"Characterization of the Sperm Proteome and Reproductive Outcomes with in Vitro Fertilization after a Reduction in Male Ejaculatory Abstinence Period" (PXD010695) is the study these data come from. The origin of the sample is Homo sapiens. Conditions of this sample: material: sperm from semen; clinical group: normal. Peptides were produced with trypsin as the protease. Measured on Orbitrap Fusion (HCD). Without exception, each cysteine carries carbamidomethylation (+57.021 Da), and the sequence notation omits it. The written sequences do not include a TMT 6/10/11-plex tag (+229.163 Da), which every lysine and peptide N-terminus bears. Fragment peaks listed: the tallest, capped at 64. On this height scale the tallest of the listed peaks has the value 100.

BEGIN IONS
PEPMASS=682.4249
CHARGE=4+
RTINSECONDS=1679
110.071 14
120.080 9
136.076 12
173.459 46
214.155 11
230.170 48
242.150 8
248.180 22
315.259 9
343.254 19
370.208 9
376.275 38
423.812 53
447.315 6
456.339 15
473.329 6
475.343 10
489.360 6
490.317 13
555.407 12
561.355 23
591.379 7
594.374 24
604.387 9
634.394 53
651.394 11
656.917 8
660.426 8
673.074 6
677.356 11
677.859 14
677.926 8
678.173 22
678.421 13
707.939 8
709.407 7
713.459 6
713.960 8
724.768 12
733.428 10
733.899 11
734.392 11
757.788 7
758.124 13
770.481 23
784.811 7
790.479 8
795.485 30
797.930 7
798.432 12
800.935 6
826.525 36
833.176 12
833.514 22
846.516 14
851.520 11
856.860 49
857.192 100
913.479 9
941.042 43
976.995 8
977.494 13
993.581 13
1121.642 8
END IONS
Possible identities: {"LLVGVDEKLNPEDIKK": "99%"}
Mods: only the fixed ones | Calculated monoisotopic mass: 2725.6765 Da | Intensity explained: 48% | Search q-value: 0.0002 | Source protein: ATP-citrate synthase (ACLY, P53396) | Position in protein: 152-167 | Species: Homo sapiens | Neutral mass: 2725.670 Da
What each peak is:
y1: 376.28
y3(2+): 423.81
y6(2+): 594.37
y7(2+): 651.39
y8(2+): 707.94
y9(3+): 591.38
y10(3+): 634.39
y13(3+): 724.77
y14(3+): 757.79
y15(3+): 795.49
b1: 343.25
b2: 456.34
b3: 555.41
b6: 826.53
b8(2+): 656.92
b9(2+): 713.46
b10(2+): 770.48
b13(2+): 941.04
a1: 315.26
parent-18(4+): 677.93
parent-17(4+): 678.17
tag ion: 230.17
parent-17(4+) iso1: 678.42
b9(2+) iso1: 713.96
y14(3+) iso1: 758.12